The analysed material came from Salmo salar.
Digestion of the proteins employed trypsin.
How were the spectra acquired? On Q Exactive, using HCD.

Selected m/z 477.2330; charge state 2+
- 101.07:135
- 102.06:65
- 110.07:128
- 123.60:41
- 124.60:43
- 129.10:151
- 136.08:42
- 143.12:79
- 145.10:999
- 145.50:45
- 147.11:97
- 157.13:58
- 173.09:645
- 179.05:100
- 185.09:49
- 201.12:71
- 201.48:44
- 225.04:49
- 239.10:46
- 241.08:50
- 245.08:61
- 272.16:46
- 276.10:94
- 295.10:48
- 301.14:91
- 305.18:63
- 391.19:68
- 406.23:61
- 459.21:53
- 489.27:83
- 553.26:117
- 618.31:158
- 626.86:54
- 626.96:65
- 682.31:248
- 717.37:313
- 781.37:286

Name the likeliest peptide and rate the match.
TAVEM[Oxidation]TGTK
Chance of being right: 0.99

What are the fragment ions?
| m/z | ion |
|---|---|
| 102.06 | immonium E |
| 129.10 | y1-H2O |
| 145.10 | a2 |
| 147.11 | y1 |
| 173.09 | b2 |
| 272.16 | b3 |
| 305.18 | y3 |
| 391.19 | y7++ |
| 406.23 | y4 |
| 489.27 | y5-CH4SO |
| 553.26 | y5 |
| 618.31 | y6-CH4SO |
| 682.31 | y6 |
| 717.37 | y7-CH4SO |
| 781.37 | y7 |